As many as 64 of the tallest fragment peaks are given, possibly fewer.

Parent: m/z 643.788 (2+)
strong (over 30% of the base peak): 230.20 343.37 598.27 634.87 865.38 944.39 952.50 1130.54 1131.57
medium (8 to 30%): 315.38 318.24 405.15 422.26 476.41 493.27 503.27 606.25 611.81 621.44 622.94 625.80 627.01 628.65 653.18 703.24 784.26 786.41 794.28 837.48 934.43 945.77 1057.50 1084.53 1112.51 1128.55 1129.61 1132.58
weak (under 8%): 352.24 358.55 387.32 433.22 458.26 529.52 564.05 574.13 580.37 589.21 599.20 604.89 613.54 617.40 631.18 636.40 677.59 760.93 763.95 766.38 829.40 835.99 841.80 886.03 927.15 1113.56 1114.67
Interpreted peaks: 422.26 = y3, 493.27 = y4, 653.18 = y5, 784.26 = y6, 944.39 = y7, 343.37 = b1, 503.27 = b2, 794.28 = b4, 865.38 = b5, 952.50 = b6, 1112.51 = b7, 405.15 = y3-NH3, 927.15 = y7-NH3, 934.43 = b6-H2O, 315.38 = a1, 606.25 = a3, 318.24 = y5-H2O²⁺ or y2-NH3, 634.87 = parent-H2O²⁺, 1113.56 = b7+i
Best candidate: (tmt)-IC(cam)MC(cam)ASC(cam)R
Match confidence: 99%
Alternatives: n/a
Mods: a TMT 6/10/11-plex tag on the N-terminus, carbamidomethylation on C2, carbamidomethylation on C4 and carbamidomethylation on C7 | Intensity explained: 44% | Backbone bonds with an ion: 7 of 7 | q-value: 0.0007 | Protein match: Uncharacterized protein (PAPYR_5158, A0ABQ8UI33) | Position in protein: 35-42 | Organism: Paratrimastix pyriformis | Measured neutral mass: 1285.561 Da | Order not shown by the fragments: none

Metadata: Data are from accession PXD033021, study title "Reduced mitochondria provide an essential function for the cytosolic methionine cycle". Sample: Paratrimastix pyriformis. Proteins were subjected to digestion with trypsin. MS2 spectra: CID, acquired on Orbitrap Fusion. The fragment scans are low resolution (about ±0.5 m/z).